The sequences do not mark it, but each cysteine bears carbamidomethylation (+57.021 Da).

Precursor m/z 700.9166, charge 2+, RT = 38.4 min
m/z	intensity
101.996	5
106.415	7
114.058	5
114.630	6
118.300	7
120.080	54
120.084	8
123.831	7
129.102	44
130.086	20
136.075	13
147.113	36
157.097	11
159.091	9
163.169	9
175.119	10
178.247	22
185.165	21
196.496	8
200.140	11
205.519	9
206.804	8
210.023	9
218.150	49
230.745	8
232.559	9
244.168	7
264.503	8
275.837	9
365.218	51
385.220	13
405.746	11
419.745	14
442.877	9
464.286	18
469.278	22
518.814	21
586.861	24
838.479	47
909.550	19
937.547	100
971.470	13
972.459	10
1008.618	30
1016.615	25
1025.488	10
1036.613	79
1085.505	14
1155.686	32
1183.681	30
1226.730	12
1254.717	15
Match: LDRPVSGLVVFAK (0.99)
PTMs: none
Elemental formula: C65H109N17O17
Backbone bonds with an ion: 7 of 12
Stretches of unproven order: L1-D2, P4-L8
Fragment annotation: 937.55 [b9], 1036.61 [b10], 120.08 [F immonium], 365.22 [y3], 218.15 [y2], 838.48 [b8], 129.10 [y1-H2O], 147.11 [y1], 1155.69 [y11-NH3], 1008.62 [a10], 1183.68 [b11], 1016.62 [y10], 586.86 [y11 2+], 469.28 [b9 2+], 518.81 [b10 2+], 130.09 [y1-NH3], 909.55 [a9], 464.29 [y4], 1254.72 [b12], 419.75 [b8 2+], 385.22 [b3], 1226.73 [a12], 200.14 [y2-H2O]

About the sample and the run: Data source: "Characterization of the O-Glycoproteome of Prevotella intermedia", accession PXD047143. Sampled organism(s): Prevotella intermedia ATCC 25611 = DSM 20706. Recorded for this sample: strain: ATCC 25611. The proteins underwent trypsin digestion. Which instrument? Orbitrap Fusion Lumos.